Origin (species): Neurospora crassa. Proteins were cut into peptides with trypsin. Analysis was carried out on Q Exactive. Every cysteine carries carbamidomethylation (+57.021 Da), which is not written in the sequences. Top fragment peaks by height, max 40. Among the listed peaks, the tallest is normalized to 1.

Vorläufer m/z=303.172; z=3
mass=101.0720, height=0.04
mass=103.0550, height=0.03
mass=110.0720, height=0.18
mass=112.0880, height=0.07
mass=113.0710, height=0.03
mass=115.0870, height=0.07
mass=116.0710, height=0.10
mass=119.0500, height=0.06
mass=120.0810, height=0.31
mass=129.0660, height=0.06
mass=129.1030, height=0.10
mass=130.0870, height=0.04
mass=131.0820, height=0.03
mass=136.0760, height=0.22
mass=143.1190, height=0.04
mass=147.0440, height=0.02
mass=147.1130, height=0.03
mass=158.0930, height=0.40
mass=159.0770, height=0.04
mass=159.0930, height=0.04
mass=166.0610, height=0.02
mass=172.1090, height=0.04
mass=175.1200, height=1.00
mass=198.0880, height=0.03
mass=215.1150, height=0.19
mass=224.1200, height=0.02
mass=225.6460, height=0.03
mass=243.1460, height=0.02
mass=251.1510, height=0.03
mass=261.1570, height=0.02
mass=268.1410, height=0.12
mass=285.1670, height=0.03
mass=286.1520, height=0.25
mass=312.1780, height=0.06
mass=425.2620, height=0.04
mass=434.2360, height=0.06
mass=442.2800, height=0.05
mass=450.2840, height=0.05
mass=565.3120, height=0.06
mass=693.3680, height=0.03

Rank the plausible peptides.
LTGADFKR (95%)

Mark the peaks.
175.1200 = y1, 450.2840 = y3, 225.6460 = y3^2+, 565.3120 = y4, 693.3680 = y6, 158.0930 = y1-17, 101.0720 = internal GA-28, 129.0660 = internal GA, 131.0820 = internal TG-28, 159.0770 = internal TG, 112.0880 = imm. R-17, 120.0810 = imm. F

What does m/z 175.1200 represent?
At m/z 175.1200: y1, corresponding to the last residue (R), charge 1+.

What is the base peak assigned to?
At m/z 175.1200 the ion is y1, which denotes the last residue (R), charge 1+.